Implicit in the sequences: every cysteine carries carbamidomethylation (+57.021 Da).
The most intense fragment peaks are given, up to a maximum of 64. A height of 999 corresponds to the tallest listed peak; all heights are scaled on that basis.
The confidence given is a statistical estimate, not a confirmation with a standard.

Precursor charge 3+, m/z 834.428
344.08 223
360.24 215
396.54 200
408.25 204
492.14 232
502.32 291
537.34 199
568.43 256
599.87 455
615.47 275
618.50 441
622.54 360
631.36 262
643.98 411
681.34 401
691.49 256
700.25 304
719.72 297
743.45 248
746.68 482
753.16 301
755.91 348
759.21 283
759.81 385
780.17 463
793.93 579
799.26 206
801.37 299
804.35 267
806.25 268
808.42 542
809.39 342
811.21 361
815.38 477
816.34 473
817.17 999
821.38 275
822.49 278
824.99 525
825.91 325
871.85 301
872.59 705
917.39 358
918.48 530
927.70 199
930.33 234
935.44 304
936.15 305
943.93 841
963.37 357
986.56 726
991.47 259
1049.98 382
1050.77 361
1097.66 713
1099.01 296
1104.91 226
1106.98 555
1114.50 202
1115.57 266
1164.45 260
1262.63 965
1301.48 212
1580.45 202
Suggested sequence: KQCVVPASGGTLSDSAAIQEVLDR
Match probability: 99%
Modifications: only the fixed ones
Explained intensity: 17%
Backbone bonds with an ion: 7 of 23
Protein match: galacturonan 1,4-alpha-galacturonidase (BN1708_004778, A0A0G4M3F2)
Protein positions: 22-45
Precursor neutral mass: 2500.262 Da
Stretches of unproven order: K1-V5, P6-G9, G10-L12, S13-A16, A17-Q19, E20-L22
Labelled peaks: 943.93 is y(8), 1106.98 is b(22)^2, 780.17 is b(16)^2, 599.87 is b(12)^2, 759.81 is y(6) or y(14)^2, 936.15 is b(19)^2, 615.47 is b(5), 1164.45 is b(23)^2, 1114.50 is y(22)-H2O^2, 927.70 is b(9)

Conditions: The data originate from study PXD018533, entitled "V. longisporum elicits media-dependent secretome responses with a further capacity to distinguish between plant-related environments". Sample species: Verticillium longisporum. Supernatant proteins precipitated with TCA/acetone, separated by 12% SDS-PAGE, lanes cut into ten slices, in-gel trypsin digestion; C18 PepMap nano-LC with LTQ Velos Pro MS/MS; Proteome Discoverer Sequest/Mascot search, spectral counting. Experimental condition: strain: Vl43; material: culture supernatant (exoproteome); medium: simulated xylem medium; time: 4 days in test medium after 4 days pre-culture. Enzymatic digestion was performed using trypsin. Which instrument and fragmentation? LTQ Orbitrap Velos and CID. Fragment m/z values are accurate only to about 0.5.